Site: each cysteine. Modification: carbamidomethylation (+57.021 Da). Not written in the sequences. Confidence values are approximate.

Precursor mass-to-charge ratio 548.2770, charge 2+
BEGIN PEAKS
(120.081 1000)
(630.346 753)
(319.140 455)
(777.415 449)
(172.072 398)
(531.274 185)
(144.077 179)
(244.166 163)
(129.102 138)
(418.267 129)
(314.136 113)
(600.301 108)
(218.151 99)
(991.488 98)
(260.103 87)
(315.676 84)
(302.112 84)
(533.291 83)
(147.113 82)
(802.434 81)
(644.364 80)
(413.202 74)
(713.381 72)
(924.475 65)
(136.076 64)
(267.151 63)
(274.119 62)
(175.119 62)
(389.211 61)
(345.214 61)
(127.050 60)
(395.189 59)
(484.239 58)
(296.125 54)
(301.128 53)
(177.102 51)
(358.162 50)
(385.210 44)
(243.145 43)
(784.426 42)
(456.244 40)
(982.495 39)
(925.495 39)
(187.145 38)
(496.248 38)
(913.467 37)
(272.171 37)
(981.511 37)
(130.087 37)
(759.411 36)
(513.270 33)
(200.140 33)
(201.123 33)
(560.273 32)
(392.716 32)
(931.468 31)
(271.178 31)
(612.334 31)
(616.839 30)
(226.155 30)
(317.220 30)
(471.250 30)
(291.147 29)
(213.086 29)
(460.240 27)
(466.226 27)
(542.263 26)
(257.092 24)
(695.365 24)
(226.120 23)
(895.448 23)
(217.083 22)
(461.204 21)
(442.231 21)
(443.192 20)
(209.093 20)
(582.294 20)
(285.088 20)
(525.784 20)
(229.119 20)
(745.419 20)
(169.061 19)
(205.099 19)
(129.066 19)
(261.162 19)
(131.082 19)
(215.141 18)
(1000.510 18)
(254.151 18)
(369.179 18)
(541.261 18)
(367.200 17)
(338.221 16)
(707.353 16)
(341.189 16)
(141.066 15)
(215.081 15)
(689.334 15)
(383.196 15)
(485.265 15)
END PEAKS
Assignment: NGFFPDTVAK (high, 99%)
Modifications: none
Elemental formula: C51H74N12O15
Mass error: -0.2 ppm
Share of listed intensity explained: 65%
Bond coverage: 9 of 9
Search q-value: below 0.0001
Species: Dicentrarchus labrax
Neutral mass: 1094.539 Da
Interpreted peaks: 120.081 (immonium F), 129.102 (y1-H2O), 130.087 (y1-NH3), 144.077 (a2), 147.113 (y1), 172.072 (b2), 177.102 (int GF-CO), 200.140 (y2-H2O), 201.123 (y2-NH3), 205.099 (int GF), 213.086 (int PD), 217.083 (int DT), 218.151 (y2), 267.151 (y5(2+)), 291.147 (a3), 296.125 (int PDT-H2O), 301.128 (b3-H2O), 302.112 (b3-NH3), 314.136 (int PDT), 315.676 (y6(2+)), 317.220 (y3), 319.140 (b3), 389.211 (y7(2+)), 413.202 (int PDTV), 418.267 (y4), 461.204 (int FPDT), 484.239 (int PDTVA), 533.291 (y5), 612.334 (y6-H2O), 630.346 (y6), 759.411 (y7-H2O), 777.415 (y7), 924.475 (y8), 981.511 (y9)
Likely interfering peptide: NKLDELEGTIADTPK, charge 3, m/z 548.62; its peaks: 243.145 (b2), 244.166 (y2), 345.214 (y3), 460.240 (y4), 531.274 (y5), 600.301 (b5), 644.364 (y6), 713.381 (b6), 802.434 (y8), 931.468 (y9)

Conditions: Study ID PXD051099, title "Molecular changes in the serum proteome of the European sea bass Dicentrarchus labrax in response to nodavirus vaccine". Sample: Dicentrarchus labrax. Conditions of this sample: material: blood serum. Peptides were generated by digestion with trypsin. MS used: Orbitrap Exploris 480.